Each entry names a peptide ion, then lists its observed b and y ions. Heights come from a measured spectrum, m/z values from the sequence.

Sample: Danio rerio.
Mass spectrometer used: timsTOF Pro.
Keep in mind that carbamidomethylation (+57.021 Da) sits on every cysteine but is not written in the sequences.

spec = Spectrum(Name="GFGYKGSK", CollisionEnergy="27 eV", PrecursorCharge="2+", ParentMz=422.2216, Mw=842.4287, ions=[(291.166, 82, "y3+"), (419.261, 43, "y4+"), (582.325, 100, "y5+"), (610.298, 16, "b6+"), (639.346, 66, "y6+"), (697.330, 32, "b7+")])

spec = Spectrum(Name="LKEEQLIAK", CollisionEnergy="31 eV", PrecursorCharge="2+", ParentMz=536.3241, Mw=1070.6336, ions=[(218.150, 54, "y2+"), (331.234, 30, "y3+"), (371.229, 96, "b3+"), (444.318, 14, "y4+"), (572.377, 52, "y5+"), (628.330, 14, "b5+"), (701.419, 100, "y6+"), (741.414, 37, "b6+"), (830.462, 94, "y7+"), (854.498, 14, "b7+")])

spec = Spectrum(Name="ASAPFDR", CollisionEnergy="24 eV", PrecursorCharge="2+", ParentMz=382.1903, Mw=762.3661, ions=[(290.146, 9, "y2+"), (437.214, 59, "y3+"), (474.235, 8, "b5+"), (534.267, 100, "y4+"), (589.262, 11, "b6+"), (605.304, 42, "y5+"), (692.336, 36, "y6+")])

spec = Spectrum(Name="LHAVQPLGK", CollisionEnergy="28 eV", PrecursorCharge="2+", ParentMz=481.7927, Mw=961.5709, ions=[(204.134, 10, "y2+"), (251.150, 39, "b2+"), (317.218, 44, "y3+"), (322.187, 60, "b3+"), (414.271, 90, "y4+"), (421.256, 26, "b4+"), (542.330, 17, "y5+"), (549.314, 42, "b5+"), (641.398, 33, "y6+"), (646.367, 11, "b6+"), (712.435, 100, "y7+"), (759.451, 9, "b7+"), (816.473, 7, "b8+"), (849.494, 9, "y8+")])